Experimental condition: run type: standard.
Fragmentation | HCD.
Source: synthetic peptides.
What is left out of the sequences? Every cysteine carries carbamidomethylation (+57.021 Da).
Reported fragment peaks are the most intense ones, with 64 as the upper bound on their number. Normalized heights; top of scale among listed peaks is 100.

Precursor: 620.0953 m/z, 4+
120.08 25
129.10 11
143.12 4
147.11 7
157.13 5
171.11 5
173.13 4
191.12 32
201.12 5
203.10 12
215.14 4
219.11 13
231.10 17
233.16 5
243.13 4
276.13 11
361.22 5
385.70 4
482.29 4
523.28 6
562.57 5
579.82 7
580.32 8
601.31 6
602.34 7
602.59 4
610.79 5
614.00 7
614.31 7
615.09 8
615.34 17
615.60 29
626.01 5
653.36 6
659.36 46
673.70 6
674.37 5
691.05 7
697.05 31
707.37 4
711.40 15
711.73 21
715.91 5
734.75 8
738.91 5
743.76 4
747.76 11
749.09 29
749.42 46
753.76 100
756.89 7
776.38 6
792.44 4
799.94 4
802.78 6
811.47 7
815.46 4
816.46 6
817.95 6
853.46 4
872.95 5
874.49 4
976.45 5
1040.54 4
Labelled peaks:
147.11  y1+ +K
659.36  y17+++
697.05  y18+++ +L
734.75  y19+++ +L
753.76  y20+++ +G
802.78  y21+++ +F
602.34  y21++++
219.11  b2+ +AF
276.13  b3+ +G
711.40  b13++
129.10  y1-H2O+
191.12  a2+
615.60  parent-H2O++++
143.12  GL-CO internal
171.11  GL internal
215.14  LT internal
120.08  imm F
602.59  y21++++ isotope
Sequence: AFGLLTQLAQHQIIHTGEKPFK (prob. 90%)
Modifications: none
Molecular formula: C115H181N31O30
Matched intensity: 50%
Backbone bonds with an ion: 7 of 21
Observed mass: 2476.352 Da